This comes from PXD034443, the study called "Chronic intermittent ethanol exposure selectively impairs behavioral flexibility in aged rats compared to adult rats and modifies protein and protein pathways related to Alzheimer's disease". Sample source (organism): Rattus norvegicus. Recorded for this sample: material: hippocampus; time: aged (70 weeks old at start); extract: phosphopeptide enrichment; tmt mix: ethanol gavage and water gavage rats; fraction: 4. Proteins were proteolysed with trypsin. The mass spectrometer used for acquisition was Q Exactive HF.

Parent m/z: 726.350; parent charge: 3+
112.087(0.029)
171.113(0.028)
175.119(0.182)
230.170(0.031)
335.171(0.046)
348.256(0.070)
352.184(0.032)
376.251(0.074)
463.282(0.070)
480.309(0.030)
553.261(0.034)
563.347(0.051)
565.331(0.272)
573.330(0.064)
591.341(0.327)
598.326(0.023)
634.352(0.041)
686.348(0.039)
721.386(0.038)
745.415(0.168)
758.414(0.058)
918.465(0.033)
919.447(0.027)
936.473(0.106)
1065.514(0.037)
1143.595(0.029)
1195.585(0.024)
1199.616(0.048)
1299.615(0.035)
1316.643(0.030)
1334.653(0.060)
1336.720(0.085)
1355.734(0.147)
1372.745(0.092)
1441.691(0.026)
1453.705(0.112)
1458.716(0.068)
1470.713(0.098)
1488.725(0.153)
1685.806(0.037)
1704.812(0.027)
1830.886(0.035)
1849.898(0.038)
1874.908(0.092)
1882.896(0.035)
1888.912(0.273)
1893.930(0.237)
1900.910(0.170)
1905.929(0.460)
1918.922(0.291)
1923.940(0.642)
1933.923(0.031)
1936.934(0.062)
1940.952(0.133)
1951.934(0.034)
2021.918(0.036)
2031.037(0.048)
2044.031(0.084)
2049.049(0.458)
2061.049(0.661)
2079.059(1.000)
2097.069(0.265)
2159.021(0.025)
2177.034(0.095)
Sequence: (+304.21)-ASQPGPTAESQSS(+79.97)PHRR, fairly confident; alternatively (+304.21)-ASQPGPTAESQS(+79.97)SPHRR, doubtful
PTMs: a TMTpro tag on the N-terminus and phosphorylation on S13; Monoisotopic mass: 2176.0347 Da; Share of listed intensity explained: 23%; Cleavages seen: 7 of 16; Protein match: Erythrocyte membrane protein band 4.1-like 2 (Epb41l2, A0A0G2K162)
Labelled peaks (first sequence): 112.087 imm(R-NH3) | 175.119 y1 | 348.256 a1 | 376.251 b1 | 463.282 b2 | 553.261 internal PGPTAE | 563.347 a3 | 565.331 y4 | 573.330 b3-H2O | 591.341 b3 | 634.352 y5-H3PO4 | 721.386 y6-H3PO4 | 745.415 b5 | 936.473 y8-H3PO4 | 1065.514 y9-H3PO4 | 1143.595 b9 | 1334.653 y12-H3PO4 | 1488.725 y14-H3PO4 | 2177.034 precursor